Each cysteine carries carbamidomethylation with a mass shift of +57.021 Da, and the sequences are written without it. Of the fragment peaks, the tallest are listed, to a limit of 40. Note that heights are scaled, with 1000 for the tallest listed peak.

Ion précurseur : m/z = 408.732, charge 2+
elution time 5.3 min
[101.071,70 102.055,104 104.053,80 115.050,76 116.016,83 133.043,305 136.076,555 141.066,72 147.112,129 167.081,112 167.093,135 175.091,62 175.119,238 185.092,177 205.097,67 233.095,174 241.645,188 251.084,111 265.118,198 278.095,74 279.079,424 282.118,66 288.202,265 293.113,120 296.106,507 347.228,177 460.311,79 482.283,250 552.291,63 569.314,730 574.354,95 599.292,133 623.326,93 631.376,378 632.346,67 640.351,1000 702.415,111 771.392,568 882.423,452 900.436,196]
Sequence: GGAGNISLK
Probability correct: 90%
PTMs: none
Elemental formula: C34H61N11O12
Calculated monoisotopic mass: 815.4501 Da
Cleavages seen: 6 of 8
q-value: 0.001
Precursor neutral mass: 815.449 Da
Interpreted peaks:
[101.071,70[n/a] 102.055,104[n/a] 104.053,80[n/a] 115.050,76[b2] 116.016,83[n/a] 133.043,305[n/a] 136.076,555[n/a] 141.066,72[n/a] 147.112,129[y1] 167.081,112[n/a] 167.093,135[n/a] 175.091,62[n/a] 175.119,238[n/a] 185.092,177[n/a] 205.097,67[n/a] 233.095,174[n/a] 241.645,188[n/a] 251.084,111[n/a] 265.118,198[n/a] 278.095,74[n/a] 279.079,424[n/a] 282.118,66[n/a] 288.202,265[n/a] 293.113,120[n/a] 296.106,507[n/a] 347.228,177[y3] 460.311,79[y4] 482.283,250[n/a] 552.291,63[n/a] 569.314,730[n/a] 574.354,95[y5] 599.292,133[n/a] 623.326,93[n/a] 631.376,378[y6] 632.346,67[n/a] 640.351,1000[n/a] 702.415,111[y7] 771.392,568[n/a] 882.423,452[n/a] 900.436,196[n/a]]

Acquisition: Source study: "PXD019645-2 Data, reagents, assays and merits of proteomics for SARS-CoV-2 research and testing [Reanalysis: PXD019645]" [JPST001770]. For digestion, trypsin was used. The mass spectrometer was Orbitrap Fusion Lumos.